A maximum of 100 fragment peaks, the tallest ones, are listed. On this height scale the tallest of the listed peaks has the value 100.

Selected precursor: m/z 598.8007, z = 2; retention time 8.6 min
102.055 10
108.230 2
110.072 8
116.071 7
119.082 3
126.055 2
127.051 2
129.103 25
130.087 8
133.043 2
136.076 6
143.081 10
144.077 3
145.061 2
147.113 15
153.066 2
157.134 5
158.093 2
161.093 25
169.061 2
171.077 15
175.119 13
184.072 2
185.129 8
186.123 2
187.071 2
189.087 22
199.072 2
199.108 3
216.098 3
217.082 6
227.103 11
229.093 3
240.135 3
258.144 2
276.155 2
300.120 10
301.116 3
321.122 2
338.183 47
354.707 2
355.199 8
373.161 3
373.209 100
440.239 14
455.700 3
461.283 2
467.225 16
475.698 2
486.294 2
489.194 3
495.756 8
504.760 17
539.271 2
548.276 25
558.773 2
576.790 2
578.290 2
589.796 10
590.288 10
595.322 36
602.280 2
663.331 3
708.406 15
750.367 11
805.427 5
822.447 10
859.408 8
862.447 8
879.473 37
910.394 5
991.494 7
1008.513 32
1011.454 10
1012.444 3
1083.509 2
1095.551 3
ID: TSEGNIKEYR - confident
Molecular formula: C50H81N15O19
Cleavages seen: 9 of 9
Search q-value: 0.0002
Stretches of unproven order: none
Fragment annotation: 102.055 immonium E, 136.076 immonium Y, 158.093 y1-NH3, 161.093 a2, 169.061 internal EG-H2O, 171.077 b2-H2O, 175.119 y1, 187.071 internal EG, 189.087 b2, 199.072 internal SE-H2O, 217.082 internal SE, 240.135 internal KE-H2O, 258.144 internal KE, 300.120 b3-H2O, 301.116 internal EGN, 338.183 y2, 354.707 y5(2+), 440.239 y7(2+), 467.225 y3, 489.194 b5, 495.756 y8-H2O(2+), 504.760 y8(2+), 539.271 y9-H2O(2+), 548.276 y9(2+), 578.290 y4-NH3, 589.796 prec-H2O(2+), 590.288 prec-NH3(2+), 595.322 y4, 602.280 b6, 708.406 y5, 805.427 y6-NH3, 822.447 y6, 862.447 y7-NH3, 879.473 y7, 991.494 y8-NH3, 1008.513 y8, 1095.551 y9

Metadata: The sample was taken from Plasmodium falciparum 3D7. The sample: strain: 3D7; material: gametocytes; extract: acid-extracted histones, in-gel digest. The proteins underwent trypsin digestion. Spectra were acquired on Q Exactive Plus.